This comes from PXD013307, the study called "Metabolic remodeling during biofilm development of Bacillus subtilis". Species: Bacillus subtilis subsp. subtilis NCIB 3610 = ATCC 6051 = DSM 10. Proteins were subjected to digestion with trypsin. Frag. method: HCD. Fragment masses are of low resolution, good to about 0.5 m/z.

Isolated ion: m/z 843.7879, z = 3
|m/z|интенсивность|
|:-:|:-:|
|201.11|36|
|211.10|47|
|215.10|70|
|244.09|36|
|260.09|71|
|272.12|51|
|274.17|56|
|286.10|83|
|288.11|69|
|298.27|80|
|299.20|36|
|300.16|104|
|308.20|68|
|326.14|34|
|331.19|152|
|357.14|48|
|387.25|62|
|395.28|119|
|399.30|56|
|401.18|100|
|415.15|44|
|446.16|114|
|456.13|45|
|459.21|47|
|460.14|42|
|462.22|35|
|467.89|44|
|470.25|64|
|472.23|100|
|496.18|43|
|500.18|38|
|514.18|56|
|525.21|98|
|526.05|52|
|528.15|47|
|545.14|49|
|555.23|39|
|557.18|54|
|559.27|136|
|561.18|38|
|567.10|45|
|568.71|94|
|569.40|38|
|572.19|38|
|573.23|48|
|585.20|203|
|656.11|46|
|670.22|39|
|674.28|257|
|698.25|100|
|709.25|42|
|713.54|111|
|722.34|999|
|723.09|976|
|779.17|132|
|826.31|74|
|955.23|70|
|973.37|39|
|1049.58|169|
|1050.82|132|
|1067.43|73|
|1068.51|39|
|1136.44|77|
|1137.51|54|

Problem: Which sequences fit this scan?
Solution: LTGDWTWLIPPISPAATHIFHR - confident

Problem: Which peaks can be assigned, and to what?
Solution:
- 459.21: y3
- 572.19: y4
- 1049.58: y9
- 525.21: y9^2+
- 1136.44: y10
- 568.71: y10^2+
- 722.34: y13^2+
- 779.17: y14^2+
- 215.10: b2
- 272.12: b3
- 387.25: b4
- 573.23: b5
- 674.28: b6
- 973.37: b8
- 713.54: y13-H2O^2+
- 244.09: a3
- 1137.51: y10 13C

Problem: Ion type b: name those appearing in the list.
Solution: b2, b3, b4, b5, b6 and b8.

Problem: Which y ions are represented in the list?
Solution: y3, y4, y9, y10, y13 and y14.

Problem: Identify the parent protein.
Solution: Nitric oxide synthase oxygenase (nos, O34453), residues 323 to 344.